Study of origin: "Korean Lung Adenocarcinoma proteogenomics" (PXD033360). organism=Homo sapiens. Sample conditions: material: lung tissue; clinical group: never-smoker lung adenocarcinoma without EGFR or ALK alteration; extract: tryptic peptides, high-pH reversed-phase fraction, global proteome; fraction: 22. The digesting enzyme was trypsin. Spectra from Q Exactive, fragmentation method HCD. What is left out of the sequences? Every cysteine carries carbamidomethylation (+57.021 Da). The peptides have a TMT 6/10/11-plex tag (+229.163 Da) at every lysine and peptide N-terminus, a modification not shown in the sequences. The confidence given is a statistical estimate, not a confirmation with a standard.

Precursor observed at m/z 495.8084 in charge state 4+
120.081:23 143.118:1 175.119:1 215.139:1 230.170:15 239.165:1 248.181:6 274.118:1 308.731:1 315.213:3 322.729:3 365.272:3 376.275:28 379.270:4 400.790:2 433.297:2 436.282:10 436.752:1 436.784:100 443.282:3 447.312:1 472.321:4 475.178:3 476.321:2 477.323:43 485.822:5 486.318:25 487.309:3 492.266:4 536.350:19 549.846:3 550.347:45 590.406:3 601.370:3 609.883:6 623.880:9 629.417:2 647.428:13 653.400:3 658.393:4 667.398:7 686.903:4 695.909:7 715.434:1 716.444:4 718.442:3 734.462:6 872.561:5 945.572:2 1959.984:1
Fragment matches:
376.275  y1 +K
477.323  y2 +T
239.165  y2^2
590.406  y3 +L
647.428  y4 +G
734.462  y5 +S
322.729  b2^2 +GK
379.270  b3^2 +L
872.561  b4 +D
436.784  b4^2
486.318  b5^2 +V
550.347  b6^2 +Q
623.880  b7^2 +F
667.398  b8^2 +S
695.909  b9^2 +G
629.417  y4-18
315.213  y4-18^2
716.444  y5-18
658.393  b8-18^2
686.903  b9-18^2
215.139  internal LT
120.081  immonium F
230.170  intact tag
ID: GKLDVQFSGLTK (99%)
Error: +1.1 ppm
Intensity explained: 79%
Cleavages seen: 10 of 11
Protein match: Filamin-A (FLNA, P21333)
Order not shown by the fragments: G1-K2